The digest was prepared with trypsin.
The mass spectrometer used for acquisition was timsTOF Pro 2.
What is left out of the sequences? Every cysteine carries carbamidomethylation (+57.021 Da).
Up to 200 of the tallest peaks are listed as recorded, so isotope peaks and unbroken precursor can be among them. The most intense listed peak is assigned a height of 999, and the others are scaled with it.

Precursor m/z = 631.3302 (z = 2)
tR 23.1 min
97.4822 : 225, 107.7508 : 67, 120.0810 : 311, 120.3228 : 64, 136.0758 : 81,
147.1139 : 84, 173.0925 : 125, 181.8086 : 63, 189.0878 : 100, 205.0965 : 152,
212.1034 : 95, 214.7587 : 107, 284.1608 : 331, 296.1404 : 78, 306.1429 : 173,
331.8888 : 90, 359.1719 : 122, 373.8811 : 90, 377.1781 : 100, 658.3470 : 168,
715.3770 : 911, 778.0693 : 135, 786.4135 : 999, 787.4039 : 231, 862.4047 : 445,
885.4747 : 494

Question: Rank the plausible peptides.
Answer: FGTAVAGTGPQQK
Estimated confidence: 0.99
Could also be: none found

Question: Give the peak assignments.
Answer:
- 120.0810: imm. F
- 147.1139: y1
- 173.0925: int. TA
- 205.0965: b2
- 306.1429: b3
- 359.1719: b4-H2O
- 377.1781: b4
- 658.3470: y6
- 715.3770: y7
- 786.4135: y8
- 885.4747: y9

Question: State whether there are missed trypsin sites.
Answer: Count: 0.

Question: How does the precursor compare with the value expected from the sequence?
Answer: That is an error of -0.3 ppm, since the calculated m/z is 631.3304.